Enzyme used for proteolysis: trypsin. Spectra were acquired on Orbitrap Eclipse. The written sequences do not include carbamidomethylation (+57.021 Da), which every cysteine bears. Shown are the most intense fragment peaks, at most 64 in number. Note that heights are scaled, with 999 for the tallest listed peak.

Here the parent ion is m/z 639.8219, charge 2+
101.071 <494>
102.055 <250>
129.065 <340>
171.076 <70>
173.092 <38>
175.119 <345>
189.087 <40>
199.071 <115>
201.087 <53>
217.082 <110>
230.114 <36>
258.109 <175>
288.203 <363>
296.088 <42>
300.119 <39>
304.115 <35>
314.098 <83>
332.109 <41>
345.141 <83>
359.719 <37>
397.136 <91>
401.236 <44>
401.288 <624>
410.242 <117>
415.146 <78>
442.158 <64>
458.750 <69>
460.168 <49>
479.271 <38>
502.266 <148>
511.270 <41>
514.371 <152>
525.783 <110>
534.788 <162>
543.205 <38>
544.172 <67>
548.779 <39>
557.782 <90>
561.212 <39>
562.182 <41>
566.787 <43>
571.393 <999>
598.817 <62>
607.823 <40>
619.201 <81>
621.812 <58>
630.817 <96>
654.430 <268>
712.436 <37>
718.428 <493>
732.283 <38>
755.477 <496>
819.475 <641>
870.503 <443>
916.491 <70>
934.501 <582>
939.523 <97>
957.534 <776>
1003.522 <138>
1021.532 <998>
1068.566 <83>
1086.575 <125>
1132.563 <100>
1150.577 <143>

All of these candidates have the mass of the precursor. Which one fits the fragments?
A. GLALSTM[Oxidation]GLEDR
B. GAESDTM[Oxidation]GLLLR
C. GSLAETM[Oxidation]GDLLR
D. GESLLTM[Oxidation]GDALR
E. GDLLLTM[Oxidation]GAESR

Candidate B, GAESDTM[Oxidation]GLLLR. In terms of matched b and y ions, the counts are 1 for A, 18 for B, 3 for C, 2 for D and 1 for E.

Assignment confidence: 99%
Fragment assignments:
m/z 175.119: y1
m/z 288.203: y2
m/z 401.288: y3
m/z 514.371: y4
m/z 571.393: y5
m/z 718.428: y6
m/z 359.719: y6²⁺
m/z 819.475: y7
m/z 410.242: y7²⁺
m/z 934.501: y8
m/z 1021.532: y9
m/z 511.270: y9²⁺
m/z 1150.577: y10
m/z 129.065: b2
m/z 258.109: b3
m/z 345.141: b4
m/z 460.168: b5
m/z 561.212: b6
m/z 654.430: y6-CH4SO
m/z 755.477: y7-CH4SO
m/z 401.236: y7-H2O²⁺
m/z 870.503: y8-CH4SO
m/z 916.491: y8-H2O
m/z 458.750: y8-H2O²⁺
m/z 957.534: y9-CH4SO
m/z 1003.522: y9-H2O
m/z 479.271: y9-CH4SO²⁺
m/z 502.266: y9-H2O²⁺
m/z 1086.575: y10-CH4SO
m/z 1132.563: y10-H2O
m/z 566.787: y10-H2O²⁺
m/z 442.158: b5-H2O
m/z 543.205: b6-H2O
m/z 101.071: a2
m/z 230.114: a3
m/z 607.823: precursor-CH4SO²⁺
m/z 630.817: precursor-H2O²⁺
m/z 173.092: internal-AE-CO
m/z 189.087: internal-ES-CO
m/z 199.071: internal-ES-H2O
m/z 201.087: internal-AE
m/z 217.082: internal-ES
m/z 304.115: internal-SDT
m/z 314.098: internal-ESD-H2O
m/z 332.109: internal-ESD
m/z 102.055: immonium E